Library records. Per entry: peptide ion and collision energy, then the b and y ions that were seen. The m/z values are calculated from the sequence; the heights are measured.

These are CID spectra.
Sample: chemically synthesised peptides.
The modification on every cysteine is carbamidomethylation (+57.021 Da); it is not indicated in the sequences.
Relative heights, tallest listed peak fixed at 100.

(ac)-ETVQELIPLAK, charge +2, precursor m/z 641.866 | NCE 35
	218.150   2 (y2)
	273.108   2 (b2)
	372.177   7 (b3)
	428.287   100 (y4)
	456.282   3 (y8++)
	500.235   1 (b4)
	505.816   3 (y9++)
	541.371   24 (y5)
	556.340   10 (y10++)
	629.278   11 (b5)
	654.455   8 (y6)
	742.362   38 (b6)
	783.497   10 (y7)
	855.446   72 (b7)
	911.556   18 (y8)
	1136.620   12 (b10)

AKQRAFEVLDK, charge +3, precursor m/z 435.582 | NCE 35
	147.113   4 (y1)
	200.139   5 (b2)
	262.140   3 (y2)
	278.172   2 (b5++)
	328.198   2 (b3)
	351.706   5 (b6++)
	375.224   4 (y3)
	416.227   7 (b7++)
	465.761   8 (b8++)
	474.292   6 (y4)
	489.274   5 (y8++)
	522.303   9 (b9++)
	553.304   100 (y9++)
	555.336   3 (b5)
	579.817   32 (b10++)
	603.335   6 (y5)
	617.351   6 (y10++)
	702.405   1 (b6)
	831.447   2 (b7)

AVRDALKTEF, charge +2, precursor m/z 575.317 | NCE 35
	166.086   2 (y1)
	295.129   3 (y2)
	313.685   1 (b6++)
	327.214   3 (b3)
	377.732   13 (b7++)
	396.177   9 (y3)
	428.256   26 (b8++)
	442.241   13 (b4)
	490.264   2 (y8++)
	492.777   79 (b9++)
	513.278   8 (b5)
	524.271   12 (y4)
	539.798   2 (y9++)
	626.362   52 (b6)
	637.356   3 (y5)
	708.393   6 (y6)
	754.457   100 (b7)
	823.420   3 (y7)
	855.505   11 (b8)

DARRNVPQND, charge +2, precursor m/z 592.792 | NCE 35
	469.252   6 (b8++)
	473.199   15 (y4)
	499.274   1 (b4)
	499.760   1 (y8++)
	526.273   13 (b9++)
	535.279   100 (y9++)
	572.267   3 (y5)
	613.316   1 (b5)
	712.385   5 (b6)
	842.411   1 (y7)

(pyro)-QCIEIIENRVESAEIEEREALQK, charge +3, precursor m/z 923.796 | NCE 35
	272.070   9 (b2)
	275.171   3 (y2)
	294.671   4 (y5++)
	372.722   8 (y6++)
	385.154   25 (b3)
	388.255   6 (y3)
	437.243   3 (y7++)
	459.293   8 (y4)
	501.764   3 (y8++)
	514.197   53 (b4)
	558.306   20 (y9++)
	570.279   12 (b9++)
	588.335   6 (y5)
	622.828   1 (y10++)
	627.281   21 (b5)
	658.346   8 (y11++)
	684.335   9 (b11++)
	701.862   5 (y12++)
	727.851   9 (b12++)
	740.365   16 (b6)
	744.436   13 (y6)
	763.369   4 (b13++)
	766.384   13 (y13++)
	815.918   6 (y14++)
	827.891   10 (b14++)
	869.407   12 (b7)
	873.479   19 (y7)
	884.433   6 (b15++)
	893.968   25 (y15++)
	948.954   3 (b16++)
	950.990   50 (y16++)
	983.450   3 (b8)
	1002.521   23 (y8)
	1013.475   3 (b17++)
	1015.511   58 (y17++)
	1072.053   92 (y18++)
	1091.526   17 (b18++)
	1115.605   12 (y9)
	1128.595   33 (y19++)
	1139.551   7 (b9)
	1156.047   51 (b19++)
	1191.566   65 (b20++)
	1193.116   50 (y20++)
	1238.620   12 (b10)
	1244.648   6 (y10)
	1249.658   48 (y21++)
	1312.137   100 (b22++)
	1315.685   12 (y11)
	1367.662   17 (b11)
	1402.717   7 (y12)
	1454.694   3 (b12)
	1525.732   3 (b13)
	1531.760   3 (y13)
	1630.828   1 (y14)
	1654.774   10 (b14)
	1896.901   5 (b16)